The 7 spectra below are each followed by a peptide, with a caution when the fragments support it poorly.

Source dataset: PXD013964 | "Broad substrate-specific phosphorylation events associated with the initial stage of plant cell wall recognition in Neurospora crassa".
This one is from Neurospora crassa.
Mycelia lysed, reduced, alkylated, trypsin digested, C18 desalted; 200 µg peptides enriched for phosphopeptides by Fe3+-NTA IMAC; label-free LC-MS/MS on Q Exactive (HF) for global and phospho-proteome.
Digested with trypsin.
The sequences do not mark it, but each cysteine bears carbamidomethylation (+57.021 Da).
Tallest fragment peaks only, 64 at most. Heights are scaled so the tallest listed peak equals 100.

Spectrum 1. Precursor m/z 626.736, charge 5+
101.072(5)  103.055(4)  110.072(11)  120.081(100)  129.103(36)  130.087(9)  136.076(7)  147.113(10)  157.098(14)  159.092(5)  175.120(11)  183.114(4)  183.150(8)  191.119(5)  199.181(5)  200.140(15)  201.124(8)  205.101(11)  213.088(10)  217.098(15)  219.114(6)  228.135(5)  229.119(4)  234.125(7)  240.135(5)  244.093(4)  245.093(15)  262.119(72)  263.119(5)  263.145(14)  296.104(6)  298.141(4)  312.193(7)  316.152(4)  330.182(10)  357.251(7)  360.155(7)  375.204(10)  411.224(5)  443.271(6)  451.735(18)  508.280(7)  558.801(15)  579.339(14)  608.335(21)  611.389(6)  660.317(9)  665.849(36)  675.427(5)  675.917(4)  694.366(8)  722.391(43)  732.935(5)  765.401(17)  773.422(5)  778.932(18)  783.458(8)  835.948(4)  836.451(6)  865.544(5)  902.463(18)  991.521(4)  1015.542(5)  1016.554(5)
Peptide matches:
* TMKENVEKFPDFPTDQAIIRPLSNPIK picked at isotope +1 | 0.90
Mods: none | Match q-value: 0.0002 | Protein: dihydroxy-acid dehydratase (NCU04579, Q1K658) | Order taken from the database: T1-D11, F12-P13, A17-N24, P25-I26
Annotation:
- 147.113: y1
- 357.251: y3
- 611.389: y11++
- 675.427: y12++
- 732.935: y13++
- 783.458: y14++
- 660.317: b11++
- 129.103: y1-H2O
- 130.087: y1-NH3
- 205.101: a2
- 360.155: internal-FPD
- 101.072: immonium Q
- 120.081: immonium F

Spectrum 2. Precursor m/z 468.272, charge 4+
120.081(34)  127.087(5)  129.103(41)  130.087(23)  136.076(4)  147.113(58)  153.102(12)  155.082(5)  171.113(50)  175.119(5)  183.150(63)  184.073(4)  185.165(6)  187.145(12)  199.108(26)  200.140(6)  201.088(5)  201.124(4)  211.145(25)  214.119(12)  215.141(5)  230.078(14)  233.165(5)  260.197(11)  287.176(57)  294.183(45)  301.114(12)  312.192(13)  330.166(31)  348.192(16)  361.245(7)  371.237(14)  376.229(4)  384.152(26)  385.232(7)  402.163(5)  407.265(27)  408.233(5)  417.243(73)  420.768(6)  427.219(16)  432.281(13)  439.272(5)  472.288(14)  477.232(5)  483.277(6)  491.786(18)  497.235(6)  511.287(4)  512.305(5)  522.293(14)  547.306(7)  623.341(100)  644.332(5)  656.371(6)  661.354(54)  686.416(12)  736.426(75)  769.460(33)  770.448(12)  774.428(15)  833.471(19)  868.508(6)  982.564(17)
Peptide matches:
* KKGSAPSLVNILNDATIK picked at isotope +1 | 0.95
Mods: none | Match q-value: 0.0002 | Protein: Protein disulfide-isomerase erp38 (erp38, Q92249) | Order taken from the database: G3-A5, P6-S7
Annotation:
- 147.113: y1
- 260.197: y2
- 361.245: y3
- 432.281: y4
- 547.306: y5
- 661.354: y6
- 774.428: y7
- 129.103: b2++
- 472.288: b5
- 656.371: b7
- 769.460: b8
- 385.232: b8++
- 868.508: b9
- 982.564: b10
- 491.786: b10++
- 130.087: y1-NH3
- 644.332: y6-NH3
- 376.229: b8-H2O++
- 483.277: b10-NH3++
- 301.114: internal-NDA
- 402.163: internal-NDAT
- 511.287: internal-PSLVN

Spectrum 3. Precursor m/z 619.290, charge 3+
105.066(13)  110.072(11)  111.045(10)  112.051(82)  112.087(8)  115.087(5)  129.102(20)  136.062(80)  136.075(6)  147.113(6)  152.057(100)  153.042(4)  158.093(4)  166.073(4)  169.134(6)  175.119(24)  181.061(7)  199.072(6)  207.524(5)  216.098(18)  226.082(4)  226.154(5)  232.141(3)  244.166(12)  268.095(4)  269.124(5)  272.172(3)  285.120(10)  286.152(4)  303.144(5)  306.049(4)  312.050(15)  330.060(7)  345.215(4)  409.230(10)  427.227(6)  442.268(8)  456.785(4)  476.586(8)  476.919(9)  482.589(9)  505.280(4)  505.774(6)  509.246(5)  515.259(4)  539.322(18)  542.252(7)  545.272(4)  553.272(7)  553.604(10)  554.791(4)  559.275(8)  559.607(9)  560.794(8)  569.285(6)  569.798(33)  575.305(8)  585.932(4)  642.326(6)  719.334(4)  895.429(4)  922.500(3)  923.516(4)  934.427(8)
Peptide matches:
* RAS(ph)SKNPVNTSSPSEGR picked at isotope +2 | 0.30
* RASS(ph)KNPVNTSSPSEGR picked at isotope +2 | 0.15
* KPY(ph)LHESRHNHAMR | 0.05
Annotation for the leading candidate:
- 175.119: y1
- 232.141: y2
- 545.272: y5
- 719.334: y7
- 934.427: y9
- 158.093: y1-NH3
- 216.098: y4-NH3++
- 112.087: immonium R-NH3

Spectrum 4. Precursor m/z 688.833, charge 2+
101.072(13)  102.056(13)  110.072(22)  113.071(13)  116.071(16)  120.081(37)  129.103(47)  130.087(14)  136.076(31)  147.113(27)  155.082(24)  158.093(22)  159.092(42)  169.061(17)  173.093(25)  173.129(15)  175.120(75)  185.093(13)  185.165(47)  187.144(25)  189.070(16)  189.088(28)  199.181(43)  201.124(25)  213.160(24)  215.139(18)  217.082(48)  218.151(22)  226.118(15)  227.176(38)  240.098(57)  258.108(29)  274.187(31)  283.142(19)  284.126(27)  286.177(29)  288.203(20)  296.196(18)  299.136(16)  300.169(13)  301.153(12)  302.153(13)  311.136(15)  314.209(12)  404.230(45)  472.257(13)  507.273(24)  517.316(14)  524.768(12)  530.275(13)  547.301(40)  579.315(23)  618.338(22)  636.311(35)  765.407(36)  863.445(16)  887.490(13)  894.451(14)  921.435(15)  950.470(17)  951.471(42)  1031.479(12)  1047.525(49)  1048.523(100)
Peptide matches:
* MEPRRGSHGHGR | 0.25
* GMIYVLDAGDHGK picked at isotope +1 | 0.05
The evidence is split between these peptides.
Annotation for the leading candidate:
- 175.120: y1
- 863.445: y8
- 951.471: b8
- 158.093: y1-NH3
- 102.056: immonium E
- 110.072: immonium H

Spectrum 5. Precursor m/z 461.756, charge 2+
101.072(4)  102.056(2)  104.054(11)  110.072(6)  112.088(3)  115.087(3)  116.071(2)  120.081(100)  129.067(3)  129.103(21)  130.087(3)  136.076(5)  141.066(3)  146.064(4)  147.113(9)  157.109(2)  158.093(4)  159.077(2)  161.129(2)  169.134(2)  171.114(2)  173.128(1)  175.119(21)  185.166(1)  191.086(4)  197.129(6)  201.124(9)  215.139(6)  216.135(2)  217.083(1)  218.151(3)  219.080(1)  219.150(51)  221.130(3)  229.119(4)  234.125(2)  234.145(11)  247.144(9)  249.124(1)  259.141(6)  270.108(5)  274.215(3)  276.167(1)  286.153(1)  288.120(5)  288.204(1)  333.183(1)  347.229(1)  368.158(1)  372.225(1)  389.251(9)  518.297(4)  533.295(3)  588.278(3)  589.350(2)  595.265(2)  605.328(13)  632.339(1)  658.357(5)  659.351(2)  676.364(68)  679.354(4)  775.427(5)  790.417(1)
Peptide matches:
* FVASELTR | 0.99
Mods: none | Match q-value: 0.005 | Protein: Sulfate adenylyltransferase (cys-11, Q7SE75) | Order taken from the database: none
Annotation:
- 175.119: y1
- 276.167: y2
- 389.251: y3
- 518.297: y4
- 605.328: y5
- 676.364: y6
- 775.427: y7
- 247.144: b2
- 157.109: y1-H2O
- 158.093: y1-NH3
- 259.141: y2-NH3
- 372.225: y3-NH3
- 658.357: y6-H2O
- 219.150: a2
- 141.066: internal-AS-H2O
- 159.077: internal-AS
- 171.114: internal-VA
- 197.129: internal-LT-H2O
- 215.139: internal-LT
- 217.083: internal-SE
- 270.108: internal-ASE-H2O
- 288.120: internal-ASE
- 102.056: immonium E
- 112.088: immonium R-NH3
- 120.081: immonium F

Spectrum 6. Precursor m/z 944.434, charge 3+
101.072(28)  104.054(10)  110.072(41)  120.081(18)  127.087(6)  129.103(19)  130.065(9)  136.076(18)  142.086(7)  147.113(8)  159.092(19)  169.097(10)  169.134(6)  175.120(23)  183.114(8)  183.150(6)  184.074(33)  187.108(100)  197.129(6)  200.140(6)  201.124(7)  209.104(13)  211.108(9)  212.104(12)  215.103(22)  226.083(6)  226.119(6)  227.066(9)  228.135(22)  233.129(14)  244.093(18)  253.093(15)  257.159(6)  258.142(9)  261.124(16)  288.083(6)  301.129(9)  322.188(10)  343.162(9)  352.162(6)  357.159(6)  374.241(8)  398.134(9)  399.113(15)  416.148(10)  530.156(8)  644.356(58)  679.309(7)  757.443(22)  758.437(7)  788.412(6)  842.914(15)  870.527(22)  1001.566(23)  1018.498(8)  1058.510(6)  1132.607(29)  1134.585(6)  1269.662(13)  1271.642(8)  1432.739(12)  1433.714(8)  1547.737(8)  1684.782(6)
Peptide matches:
* DVQDGDMVWVHDYHMMLLPQMLR picked at isotope +2 | 0.95
Mods: none | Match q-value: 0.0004 | Protein: Trehalose-6-phosphate synthase (NCU09715, Q7S2R1) | Order taken from the database: D1-V2, D4-V10, P19-L22
Annotation:
- 175.120: y1
- 644.356: y5
- 757.443: y6
- 870.527: y7
- 1001.566: y8
- 1132.607: y9
- 1269.662: y10
- 1432.739: y11
- 1547.737: y12
- 842.914: y13++
- 215.103: b2
- 343.162: b3
- 187.108: a2
- 200.140: internal-VQ-CO
- 226.119: internal-PQ
- 228.135: internal-VQ
- 244.093: internal-QD
- 253.093: internal-HD
- 288.083: internal-DGD
- 301.129: internal-YH
- 352.162: internal-VHD
- 357.159: internal-PQM
- 101.072: immonium Q
- 104.054: immonium M
- 110.072: immonium H
- 136.076: immonium Y
- 159.092: immonium W

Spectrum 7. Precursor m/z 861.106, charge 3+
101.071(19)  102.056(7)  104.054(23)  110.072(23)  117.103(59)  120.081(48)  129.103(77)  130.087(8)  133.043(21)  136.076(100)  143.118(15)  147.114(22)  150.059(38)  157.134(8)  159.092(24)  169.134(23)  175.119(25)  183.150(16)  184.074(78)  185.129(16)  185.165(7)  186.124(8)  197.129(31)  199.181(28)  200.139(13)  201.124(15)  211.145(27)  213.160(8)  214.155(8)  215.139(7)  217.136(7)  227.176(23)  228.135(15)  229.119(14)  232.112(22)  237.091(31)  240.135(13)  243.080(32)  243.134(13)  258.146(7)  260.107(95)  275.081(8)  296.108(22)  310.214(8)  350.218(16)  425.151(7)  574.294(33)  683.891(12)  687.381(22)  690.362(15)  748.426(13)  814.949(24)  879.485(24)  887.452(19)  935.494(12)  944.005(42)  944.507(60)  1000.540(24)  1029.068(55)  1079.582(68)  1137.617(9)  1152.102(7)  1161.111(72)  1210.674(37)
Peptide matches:
* VCYTGIEEYVRPIIAELPSASGR picked at isotope +1 | 0.99
Mods: only the fixed ones | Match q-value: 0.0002 | Protein: Vacuolar membrane protease (9G6.250, Q1K7M0) | Order taken from the database: V1-C2, G5-I6, Y9-V10, P12-I13, A15-E16, P18-G22
Annotation:
- 175.119: y1
- 574.294: y6
- 687.381: y7
- 887.452: y9
- 1000.540: y10
- 1210.674: y12
- 683.891: y13++
- 814.949: y15++
- 879.485: y16++
- 944.005: y17++
- 1029.068: y19++
- 1079.582: y20++
- 1161.111: y21++
- 260.107: b2
- 935.494: y17-NH3++
- 1152.102: y21-H2O++
- 232.112: a2
- 157.134: internal-IA-CO
- 183.150: internal-PI-CO
- 185.129: internal-IA
- 199.181: internal-II-CO
- 211.145: internal-PI
- 215.139: internal-IE-CO
- 227.176: internal-II
- 243.134: internal-IE
- 425.151: internal-CYT
- 102.056: immonium E
- 133.043: immonium C(cam)
- 136.076: immonium Y
- 944.507: y17++ M+1